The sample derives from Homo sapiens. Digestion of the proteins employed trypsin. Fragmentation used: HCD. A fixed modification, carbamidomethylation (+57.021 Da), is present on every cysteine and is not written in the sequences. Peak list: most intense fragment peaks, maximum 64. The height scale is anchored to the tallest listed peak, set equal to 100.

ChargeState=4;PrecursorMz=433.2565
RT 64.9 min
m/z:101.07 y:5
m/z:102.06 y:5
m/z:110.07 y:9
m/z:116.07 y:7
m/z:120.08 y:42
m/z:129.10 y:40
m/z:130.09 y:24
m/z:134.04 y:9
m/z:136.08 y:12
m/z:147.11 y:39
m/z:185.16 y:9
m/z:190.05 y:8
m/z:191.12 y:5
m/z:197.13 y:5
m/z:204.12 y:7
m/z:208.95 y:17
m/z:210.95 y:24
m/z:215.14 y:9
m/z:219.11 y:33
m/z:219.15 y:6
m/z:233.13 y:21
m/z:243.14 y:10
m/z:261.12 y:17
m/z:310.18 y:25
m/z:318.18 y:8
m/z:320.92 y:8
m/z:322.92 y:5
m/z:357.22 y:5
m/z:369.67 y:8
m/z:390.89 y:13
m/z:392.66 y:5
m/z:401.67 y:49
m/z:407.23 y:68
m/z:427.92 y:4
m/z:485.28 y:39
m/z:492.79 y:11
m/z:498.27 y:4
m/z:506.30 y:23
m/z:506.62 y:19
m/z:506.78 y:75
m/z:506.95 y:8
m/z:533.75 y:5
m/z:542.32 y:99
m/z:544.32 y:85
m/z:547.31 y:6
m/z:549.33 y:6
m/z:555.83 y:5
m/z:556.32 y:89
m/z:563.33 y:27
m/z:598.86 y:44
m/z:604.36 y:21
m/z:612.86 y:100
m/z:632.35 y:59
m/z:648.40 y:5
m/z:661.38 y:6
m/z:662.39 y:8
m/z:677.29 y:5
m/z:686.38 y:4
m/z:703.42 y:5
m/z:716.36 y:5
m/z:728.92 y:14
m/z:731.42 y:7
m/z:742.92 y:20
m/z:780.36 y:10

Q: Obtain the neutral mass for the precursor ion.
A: 1728.997 Da; that is (m/z − 1.00728) times 4.

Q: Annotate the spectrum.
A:
mz,ion
147.11,y1
310.18,y2
407.23,y3
204.12,y3++
506.30,y4
506.62,y14+++
544.32,y15+++
506.78,b10++
556.32,b11++
612.86,b12++
662.39,b13++
129.10,y1-H2O
130.09,y1-NH3
498.27,b10-NH3++
185.16,a2
197.13,internal VP
233.13,internal PY-CO
261.12,internal PY
136.08,imm Y

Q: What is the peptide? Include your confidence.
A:
  VLRTSGARGNVIVPYK (high)